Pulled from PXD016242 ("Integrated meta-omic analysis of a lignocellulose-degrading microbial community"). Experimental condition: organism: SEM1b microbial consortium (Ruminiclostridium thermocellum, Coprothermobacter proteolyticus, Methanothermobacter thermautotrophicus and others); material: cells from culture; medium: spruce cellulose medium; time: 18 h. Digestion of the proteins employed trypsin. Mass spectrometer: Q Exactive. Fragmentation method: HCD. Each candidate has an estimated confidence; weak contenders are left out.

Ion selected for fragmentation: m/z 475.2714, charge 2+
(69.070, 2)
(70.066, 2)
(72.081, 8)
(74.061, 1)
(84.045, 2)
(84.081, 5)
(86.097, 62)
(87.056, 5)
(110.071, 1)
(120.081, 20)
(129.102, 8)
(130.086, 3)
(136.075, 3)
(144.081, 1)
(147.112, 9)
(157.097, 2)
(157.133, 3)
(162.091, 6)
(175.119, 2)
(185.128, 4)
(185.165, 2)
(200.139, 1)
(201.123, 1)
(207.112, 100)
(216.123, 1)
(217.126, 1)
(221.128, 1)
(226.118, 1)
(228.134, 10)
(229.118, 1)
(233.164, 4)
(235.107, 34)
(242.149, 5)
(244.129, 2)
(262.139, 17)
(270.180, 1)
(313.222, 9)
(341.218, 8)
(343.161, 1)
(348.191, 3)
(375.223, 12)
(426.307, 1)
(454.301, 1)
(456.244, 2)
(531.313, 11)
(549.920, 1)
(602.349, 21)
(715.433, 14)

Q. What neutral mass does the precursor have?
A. Applying (m/z − 1.00728) × 2 yields 948.528 Da.

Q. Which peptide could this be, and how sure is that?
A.
1. SFIAGVIDK | 0.99

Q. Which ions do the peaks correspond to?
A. 72.081 = immonium V, 84.081 = immonium K-NH3, 86.097 = immonium L/I, 120.081 = immonium F, 129.102 = y1-H2O, 130.086 = y1-NH3, 147.112 = y1, 157.097 = internal-GV, 157.133 = internal-IA-CO, 185.128 = internal-IA, 201.123 = internal-ID-CO, 207.112 = a2, 228.134 = internal-AGV, 229.118 = internal-ID, 235.107 = b2, 242.149 = internal-IAG, 244.129 = y2-H2O, 262.139 = y2, 270.180 = internal-GVI, 341.218 = internal-IAGV, 348.191 = b3, 375.223 = y3, 531.313 = y5, 602.349 = y6, 715.433 = y7